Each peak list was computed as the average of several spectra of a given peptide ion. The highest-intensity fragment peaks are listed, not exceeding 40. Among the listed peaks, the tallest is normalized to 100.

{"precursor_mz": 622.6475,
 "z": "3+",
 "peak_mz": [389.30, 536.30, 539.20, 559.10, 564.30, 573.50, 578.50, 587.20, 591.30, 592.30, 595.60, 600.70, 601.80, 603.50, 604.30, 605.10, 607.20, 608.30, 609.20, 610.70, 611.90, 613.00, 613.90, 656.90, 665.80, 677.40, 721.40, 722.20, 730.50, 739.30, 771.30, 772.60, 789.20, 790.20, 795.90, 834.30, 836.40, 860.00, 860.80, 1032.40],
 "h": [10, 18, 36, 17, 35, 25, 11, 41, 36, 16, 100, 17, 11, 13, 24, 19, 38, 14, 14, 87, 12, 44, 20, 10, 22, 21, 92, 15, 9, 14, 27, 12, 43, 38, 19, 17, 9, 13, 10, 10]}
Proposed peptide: ESAPQLYDQINAFIEK
ID confidence: 0.99
PTMs: none
Matched intensity: 45%
Backbone bonds with an ion: 8 of 15
Protein: Zinc finger chaperone zpr1 (zpr1, O13724)
Protein positions: 151-166
Organism: Schizosaccharomyces pombe
Stretches of unproven order: E1-Q5, L6-Y7, D8-Q9, E15-K16
Peaks accounted for: y6 721.40 | b7 789.20 | y5 607.20 | y9^2+ 539.20 | b10-H2O^2+ 564.30 | b7-H2O 771.30 | b10^2+ 573.50 | b12^2+ 665.80 | y11^2+ 677.40 | b14^2+ 795.90 | y4 536.30 | y7 834.30 | b6-NH3 609.20 | y5 iso1 608.30 | b13^2+ 739.30 | y3 389.30 | b9 1032.40 | b12-H2O^2+ 656.90

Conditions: The sample is from Schizosaccharomyces pombe. Ion dissociation was performed by CID. Fragment masses are of low resolution, good to about 0.5 m/z.